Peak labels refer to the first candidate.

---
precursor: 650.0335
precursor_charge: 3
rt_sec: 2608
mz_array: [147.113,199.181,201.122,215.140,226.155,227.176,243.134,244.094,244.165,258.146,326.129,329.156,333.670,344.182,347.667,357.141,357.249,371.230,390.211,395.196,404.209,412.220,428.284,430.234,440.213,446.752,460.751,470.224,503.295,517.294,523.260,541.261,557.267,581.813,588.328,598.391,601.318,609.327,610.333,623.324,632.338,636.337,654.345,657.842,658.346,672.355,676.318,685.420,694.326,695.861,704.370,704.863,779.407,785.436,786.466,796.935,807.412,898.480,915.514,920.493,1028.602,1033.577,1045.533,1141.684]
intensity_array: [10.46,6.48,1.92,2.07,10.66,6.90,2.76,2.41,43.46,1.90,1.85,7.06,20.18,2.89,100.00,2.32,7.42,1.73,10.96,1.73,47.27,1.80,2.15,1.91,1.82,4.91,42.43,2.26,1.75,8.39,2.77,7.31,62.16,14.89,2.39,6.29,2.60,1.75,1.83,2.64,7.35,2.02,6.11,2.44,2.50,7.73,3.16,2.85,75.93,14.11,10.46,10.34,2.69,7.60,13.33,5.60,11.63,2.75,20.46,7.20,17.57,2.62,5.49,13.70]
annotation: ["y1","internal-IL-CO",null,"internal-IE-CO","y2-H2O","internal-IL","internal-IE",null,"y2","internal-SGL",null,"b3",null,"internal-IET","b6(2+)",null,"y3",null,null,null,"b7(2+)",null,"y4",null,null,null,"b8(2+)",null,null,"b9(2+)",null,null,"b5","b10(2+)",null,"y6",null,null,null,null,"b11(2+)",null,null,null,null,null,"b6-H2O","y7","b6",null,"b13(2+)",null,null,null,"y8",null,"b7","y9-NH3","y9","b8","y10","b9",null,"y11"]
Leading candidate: RGDLDHILIETSGLALPK (0.99)
Modified residues: none; Formula: C86H146N24O27; Precursor mass error: -0.1 ppm; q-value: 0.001

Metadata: The digest was prepared with trypsin. Mass spectrometer: Q Exactive.